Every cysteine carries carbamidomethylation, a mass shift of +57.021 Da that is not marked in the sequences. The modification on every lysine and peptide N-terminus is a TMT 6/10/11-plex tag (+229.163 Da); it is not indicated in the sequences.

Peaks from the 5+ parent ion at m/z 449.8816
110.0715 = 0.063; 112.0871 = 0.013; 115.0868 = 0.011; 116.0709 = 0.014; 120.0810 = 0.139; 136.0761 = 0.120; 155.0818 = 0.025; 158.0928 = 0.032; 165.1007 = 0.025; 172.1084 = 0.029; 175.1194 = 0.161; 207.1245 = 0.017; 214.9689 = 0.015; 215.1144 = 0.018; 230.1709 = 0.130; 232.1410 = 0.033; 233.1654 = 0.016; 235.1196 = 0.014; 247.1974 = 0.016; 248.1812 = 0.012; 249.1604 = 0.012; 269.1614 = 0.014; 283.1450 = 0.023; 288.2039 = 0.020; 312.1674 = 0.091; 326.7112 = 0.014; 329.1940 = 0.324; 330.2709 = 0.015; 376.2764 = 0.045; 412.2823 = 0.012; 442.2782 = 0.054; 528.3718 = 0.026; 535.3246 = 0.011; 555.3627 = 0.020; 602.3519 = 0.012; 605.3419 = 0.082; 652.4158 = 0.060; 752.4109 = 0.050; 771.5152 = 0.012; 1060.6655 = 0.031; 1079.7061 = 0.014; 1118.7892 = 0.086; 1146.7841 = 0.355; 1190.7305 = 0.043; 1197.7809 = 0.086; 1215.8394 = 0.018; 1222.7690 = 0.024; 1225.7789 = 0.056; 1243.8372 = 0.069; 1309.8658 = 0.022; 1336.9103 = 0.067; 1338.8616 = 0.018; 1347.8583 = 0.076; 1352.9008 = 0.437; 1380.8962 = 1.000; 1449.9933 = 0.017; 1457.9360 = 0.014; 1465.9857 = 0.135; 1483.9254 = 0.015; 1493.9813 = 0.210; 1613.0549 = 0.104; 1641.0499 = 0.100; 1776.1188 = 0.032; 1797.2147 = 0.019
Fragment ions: 175.1194 -> y1 +R | 232.1410 -> y2 +G | 329.1940 -> y3 +P | 165.1007 -> y3(2+) | 442.2782 -> y4 +I | 605.3419 -> y5 +Y | 752.4109 -> y6 +F | 1146.7841 -> b4 | 1243.8372 -> b5 +P | 1380.8962 -> b6 +H | 1493.9813 -> b7 +L | 1641.0499 -> b8 +F | 158.0928 -> y1-17 | 215.1144 -> y2-17 | 312.1674 -> y3-17 | 771.5152 -> b3-18 | 1118.7892 -> a4 | 1215.8394 -> a5 | 1352.9008 -> a6 | 1465.9857 -> a7 | 1613.0549 -> a8 | 155.0818 -> PG internal | 207.1245 -> PH-28 internal | 235.1196 -> PH internal | 110.0715 -> immonium H | 112.0871 -> immonium R-17 | 120.0810 -> immonium F | 136.0761 -> immonium Y | 230.1709 -> cleaved tag
Rank 1: TKTKPHLFYIPGR
Estimated probability: 99%
Modified residues: only the fixed ones
Theoretical neutral mass: 2244.3715 Da
Mass error: +0.0 ppm
Intensity explained: 81%
Bond coverage: 9 of 12
Protein match: Pinin (PNN, Q9H307)
Taxon: Homo sapiens
Neutral mass: 2244.372 Da
Order taken from the database: T1-K4

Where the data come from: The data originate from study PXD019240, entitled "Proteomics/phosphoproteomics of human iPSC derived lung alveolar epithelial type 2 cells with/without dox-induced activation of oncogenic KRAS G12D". The analysed material came from Homo sapiens. Sample conditions: strain: iPSC line with NKX2-1 GFP and SFTPC tdTomato reporters; material: iPSC-derived alveolar epithelial type 2 cells; genotype: doxycycline-inducible KRAS G12D in AAVS1; extract: whole proteome; tmt mix: doxycycline vs vehicle. Digestion enzyme: trypsin. The mass spectrometer used for acquisition was Q Exactive HF-X. Fragments with a clear isotope pattern were recalculated as singly charged ions.